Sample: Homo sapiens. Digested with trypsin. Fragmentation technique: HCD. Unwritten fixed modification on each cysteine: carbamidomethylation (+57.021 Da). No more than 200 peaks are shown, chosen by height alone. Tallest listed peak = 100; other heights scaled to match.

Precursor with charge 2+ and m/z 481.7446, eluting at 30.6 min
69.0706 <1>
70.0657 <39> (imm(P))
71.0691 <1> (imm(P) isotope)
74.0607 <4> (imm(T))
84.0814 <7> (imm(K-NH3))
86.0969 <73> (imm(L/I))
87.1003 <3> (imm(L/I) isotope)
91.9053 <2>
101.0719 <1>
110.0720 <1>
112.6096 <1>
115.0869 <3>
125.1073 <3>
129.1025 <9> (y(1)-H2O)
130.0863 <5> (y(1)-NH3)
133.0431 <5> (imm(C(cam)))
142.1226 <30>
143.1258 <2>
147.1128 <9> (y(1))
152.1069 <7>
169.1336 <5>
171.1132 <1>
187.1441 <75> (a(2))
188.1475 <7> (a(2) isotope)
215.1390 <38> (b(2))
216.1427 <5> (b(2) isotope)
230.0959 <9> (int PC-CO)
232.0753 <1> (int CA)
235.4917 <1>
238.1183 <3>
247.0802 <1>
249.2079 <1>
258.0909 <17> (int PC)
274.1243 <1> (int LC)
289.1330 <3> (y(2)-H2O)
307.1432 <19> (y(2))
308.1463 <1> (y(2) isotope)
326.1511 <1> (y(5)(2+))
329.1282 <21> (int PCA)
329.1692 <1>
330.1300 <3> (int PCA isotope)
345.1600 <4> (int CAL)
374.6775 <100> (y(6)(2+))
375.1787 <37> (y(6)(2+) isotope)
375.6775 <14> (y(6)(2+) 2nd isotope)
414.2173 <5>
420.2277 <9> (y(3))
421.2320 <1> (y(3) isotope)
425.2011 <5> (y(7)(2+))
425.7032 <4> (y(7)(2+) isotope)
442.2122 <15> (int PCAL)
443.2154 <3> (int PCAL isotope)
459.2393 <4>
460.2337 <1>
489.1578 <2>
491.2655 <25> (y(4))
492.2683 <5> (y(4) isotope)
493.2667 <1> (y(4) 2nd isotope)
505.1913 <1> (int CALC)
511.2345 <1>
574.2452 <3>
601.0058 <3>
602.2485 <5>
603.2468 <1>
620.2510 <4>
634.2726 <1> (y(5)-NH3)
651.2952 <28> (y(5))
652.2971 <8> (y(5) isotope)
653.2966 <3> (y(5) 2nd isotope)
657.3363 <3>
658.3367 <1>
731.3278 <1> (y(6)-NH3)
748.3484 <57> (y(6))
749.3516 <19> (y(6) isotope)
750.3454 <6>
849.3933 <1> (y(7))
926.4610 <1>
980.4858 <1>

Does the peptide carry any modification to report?
No modifications to list.

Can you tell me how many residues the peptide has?
A total of 8 residues.

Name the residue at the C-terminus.
Lysine [K].

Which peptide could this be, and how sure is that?
ITPCALCK
Certainty: 99%

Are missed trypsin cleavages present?
Zero.

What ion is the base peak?
What appears at m/z 374.6775 is y(6)(2+), namely the last 6 residues (PCALCK), charge 2+.

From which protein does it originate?
Zinc finger MYM-type protein 4 (ZMYM4, Q5VZL5), residues 528 to 535.

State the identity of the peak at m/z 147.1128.
The ion y(1) gives the peak at m/z 147.1128; it corresponds to the last residue (K), charge 1+.